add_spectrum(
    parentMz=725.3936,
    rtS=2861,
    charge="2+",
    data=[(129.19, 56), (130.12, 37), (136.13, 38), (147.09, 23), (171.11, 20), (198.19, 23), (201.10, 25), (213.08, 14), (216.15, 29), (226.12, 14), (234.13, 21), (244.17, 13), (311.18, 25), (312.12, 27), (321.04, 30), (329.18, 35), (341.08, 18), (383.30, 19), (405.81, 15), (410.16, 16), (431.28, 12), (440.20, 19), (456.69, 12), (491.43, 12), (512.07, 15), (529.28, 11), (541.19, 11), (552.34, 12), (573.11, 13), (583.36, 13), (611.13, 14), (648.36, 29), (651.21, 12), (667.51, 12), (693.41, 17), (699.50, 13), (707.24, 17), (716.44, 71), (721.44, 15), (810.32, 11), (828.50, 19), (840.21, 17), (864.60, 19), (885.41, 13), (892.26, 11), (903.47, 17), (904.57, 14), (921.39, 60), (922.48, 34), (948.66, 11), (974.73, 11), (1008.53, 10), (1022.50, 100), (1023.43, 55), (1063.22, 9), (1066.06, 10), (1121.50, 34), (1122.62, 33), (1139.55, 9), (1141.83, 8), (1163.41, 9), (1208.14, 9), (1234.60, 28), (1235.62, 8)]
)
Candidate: QSLVTGSETLLSSK (prob. 0.99)
PTMs: none
Calculated monoisotopic mass: 1448.7722 Da
Precursor mass error: +0.3 ppm
Matched intensity: 56%
Cleavages seen: 10 of 13
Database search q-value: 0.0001
Neutral mass: 1448.773 Da
Residues whose order the peaks leave open: Q1-S2, S7-E8
Labelled peaks:
129.19,y1-H2O
147.09,y1
198.19,b2-H2O
216.15,b2
234.13,y2
311.18,b3-H2O
312.12,b3-NH3
321.04,y3
329.18,b3
410.16,b4-H2O
512.07,y10²⁺ or b5-NH3
529.28,b5
648.36,y6
716.44,precursor-H2O²⁺
864.60,y8
885.41,b9-H2O
903.47,b9
921.39,y9
922.48,y9 13C
1022.50,y10
1023.43,y10 13C
1121.50,y11
1234.60,y12
1235.62,y12 13C

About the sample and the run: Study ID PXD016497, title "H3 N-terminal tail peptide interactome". Source organism: Xenopus laevis. The sample: material: egg extract; extract: biotinylated H3.3 N-terminal tail peptide pull-down, streptavidin beads. Digest: trypsin. The instrument was Orbitrap Fusion, and the fragmentation method was HCD. Fragments were measured at unit resolution, so match them within 0.5 m/z.